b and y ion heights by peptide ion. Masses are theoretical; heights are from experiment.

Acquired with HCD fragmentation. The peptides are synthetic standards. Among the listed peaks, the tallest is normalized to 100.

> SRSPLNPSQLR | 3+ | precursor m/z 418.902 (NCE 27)
175.119 6 y1
214.616 11 b4++
244.140 3 b2
288.203 4 y2
300.677 56 y5++
328.180 4 b6++
331.172 21 b3
357.698 2 y6++
376.706 1 b7++
416.262 16 y3
428.225 3 b4
462.767 4 y8++
503.294 29 y4
541.309 60 b5
584.333 1 y10++
600.346 100 y5
655.352 41 b6
714.389 10 y6